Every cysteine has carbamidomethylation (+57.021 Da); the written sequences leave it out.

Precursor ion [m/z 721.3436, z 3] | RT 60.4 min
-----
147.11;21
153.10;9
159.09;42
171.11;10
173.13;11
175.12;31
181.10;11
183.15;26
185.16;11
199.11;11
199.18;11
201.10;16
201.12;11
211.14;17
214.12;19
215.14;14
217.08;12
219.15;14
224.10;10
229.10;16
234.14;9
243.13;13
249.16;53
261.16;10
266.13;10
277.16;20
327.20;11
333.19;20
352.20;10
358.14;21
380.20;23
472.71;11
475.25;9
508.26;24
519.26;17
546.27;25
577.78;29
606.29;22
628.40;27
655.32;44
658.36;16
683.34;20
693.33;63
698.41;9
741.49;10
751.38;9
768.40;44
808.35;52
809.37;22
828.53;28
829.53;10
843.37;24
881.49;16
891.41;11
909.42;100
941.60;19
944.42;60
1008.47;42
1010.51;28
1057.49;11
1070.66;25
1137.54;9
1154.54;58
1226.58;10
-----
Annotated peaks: y1 +R 175.12; y3 +SA 333.19; y4 +W 519.26; y5 +S 606.29; y6 +S 693.33; y7 +D 808.35; y8 +T 909.42; y9 +V 1008.47; y11 +AF 1226.58; b2 +IY 277.16; b10 1154.54; y8-H2O 891.41; y10-H2O 1137.54; a2 249.16; imm(W) 159.09
Ranking: {"IYTSPTWSAFVTDSSWSAR": "very high"}
Molecular formula: C99H140N24O31; Mass error: -1.2 ppm; Share of listed intensity explained: 39%; Protein: Galectin-3-binding protein (LGALS3BP, Q08380); Observed mass: 2161.009 Da; Residues whose order the peaks leave open: I1-Y2, T3-S8, A9-F10, S17-A18

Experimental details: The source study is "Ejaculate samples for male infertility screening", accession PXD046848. Organism(s): Homo sapiens. The study compares the proteome of whole ejaculate with the proteomes of seminal plasma and spermatozoa separated from the same ejaculate. The aim is to judge whether ejaculate can serve as a simple specimen for protein markers of male fertility. Semen came from three healthy normozoospermic fertile donors; each fraction was measured by label-free shotgun proteomics with technical replicate injections. Ejaculate split; centrifugation separated seminal plasma and PBS-washed spermatozoa. SDS lysis, 1D-gel concentration, in-gel trypsin digestion. Nano-LC (Ultimate 3000) on a Q Exactive HF Orbitrap, label-free shotgun. Sample conditions: material: whole ejaculate; clinical group: healthy normozoospermic fertile. Digestion was done with trypsin. Analysis was carried out on Q Exactive HF.